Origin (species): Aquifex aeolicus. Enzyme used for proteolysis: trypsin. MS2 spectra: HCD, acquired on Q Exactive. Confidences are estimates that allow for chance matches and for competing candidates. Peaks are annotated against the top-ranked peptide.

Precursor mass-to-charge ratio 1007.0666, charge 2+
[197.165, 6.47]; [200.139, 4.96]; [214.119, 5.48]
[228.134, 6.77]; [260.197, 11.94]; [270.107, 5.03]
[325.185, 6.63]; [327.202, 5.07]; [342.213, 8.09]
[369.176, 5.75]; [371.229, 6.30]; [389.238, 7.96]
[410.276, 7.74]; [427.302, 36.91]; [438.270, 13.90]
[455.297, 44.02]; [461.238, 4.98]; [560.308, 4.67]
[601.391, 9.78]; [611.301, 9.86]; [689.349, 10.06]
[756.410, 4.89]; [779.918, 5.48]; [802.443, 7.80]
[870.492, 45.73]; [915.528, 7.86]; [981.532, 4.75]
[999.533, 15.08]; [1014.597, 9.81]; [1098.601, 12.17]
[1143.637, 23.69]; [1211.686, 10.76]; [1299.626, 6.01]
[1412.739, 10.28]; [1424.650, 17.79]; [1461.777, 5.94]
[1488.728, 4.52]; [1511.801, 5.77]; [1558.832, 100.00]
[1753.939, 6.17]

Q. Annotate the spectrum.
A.
260.20 y2 +IK
389.24 y3 +E
601.39 y5 +VI
870.49 y8 +PGD
999.53 y9 +E
1098.60 y10 +V
1211.69 y11 +L
1461.78 y13 +SY
1558.83 y14 +P
779.92 y14++
342.21 b3 +KVN
455.30 b4 +I
802.44 b7 +PSY
915.53 b8 +L
1014.60 b9 +V
1143.64 b10 +E
1412.74 b13 +PGD
1511.80 b14 +V
756.41 b14++
1753.94 b16 +IE
371.23 y3-H2O
981.53 y9-H2O
325.19 b3-NH3
438.27 b4-NH3
427.30 a4
200.14 internal NI-CO
214.12 internal VN
228.13 internal NI
270.11 internal PGD
327.20 internal VNI
369.18 internal PGDV
461.24 internal IPSY
560.31 internal PSYLV
611.30 internal PGDVIE
689.35 internal PSYLVE

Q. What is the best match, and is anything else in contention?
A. KVNIPSYLVEPGDVIEIK [0.99]

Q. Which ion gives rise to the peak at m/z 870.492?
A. The ion y8 gives the peak at m/z 870.492; it corresponds to the last 8 residues (PGDVIEIK), charge 1+.

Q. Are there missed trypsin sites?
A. 1 in total, after K1.